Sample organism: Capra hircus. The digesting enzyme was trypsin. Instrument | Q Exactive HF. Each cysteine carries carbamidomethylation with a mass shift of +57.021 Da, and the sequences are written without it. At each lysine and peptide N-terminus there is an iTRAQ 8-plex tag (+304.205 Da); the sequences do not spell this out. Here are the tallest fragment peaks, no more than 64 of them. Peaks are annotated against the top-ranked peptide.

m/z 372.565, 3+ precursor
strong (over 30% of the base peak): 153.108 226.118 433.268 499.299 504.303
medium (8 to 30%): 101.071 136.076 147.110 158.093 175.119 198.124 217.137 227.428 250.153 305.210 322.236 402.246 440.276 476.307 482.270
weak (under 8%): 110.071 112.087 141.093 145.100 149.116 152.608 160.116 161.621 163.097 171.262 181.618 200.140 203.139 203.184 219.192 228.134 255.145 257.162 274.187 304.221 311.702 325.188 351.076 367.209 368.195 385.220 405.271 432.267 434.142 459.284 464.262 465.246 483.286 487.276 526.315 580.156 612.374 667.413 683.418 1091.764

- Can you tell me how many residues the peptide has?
  7 residues long.

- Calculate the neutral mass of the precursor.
  Neutral mass: 1114.673 Da; formula: (m/z − 1.00728) × 3.

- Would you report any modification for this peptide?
  No, nothing to report.

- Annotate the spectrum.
  y1 +R (175.119), y2 +V (274.187), y3 +Q (402.246), y4 +P (499.299), y4++ (250.153), y6 +AL (683.418), b1 +Q (433.268), b2 +A (504.303), y1-NH3 (158.093), y2-NH3 (257.162), y3-NH3 (385.220), y4-NH3 (482.270), b2-NH3 (487.276), internal PQ-CO (198.124), internal QV-CO (200.140), internal PQ (226.118), internal QV (228.134), internal PQV (325.188), immonium Q (101.071), immonium R-NH3 (112.087), tag ion (305.210)

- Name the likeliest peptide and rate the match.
  QALPQVR
Certainty: 99%
Also possible: none close

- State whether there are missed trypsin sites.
  No, none.

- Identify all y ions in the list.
  y1, y2, y3, y4 and y6.

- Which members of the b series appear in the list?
  b1 and b2.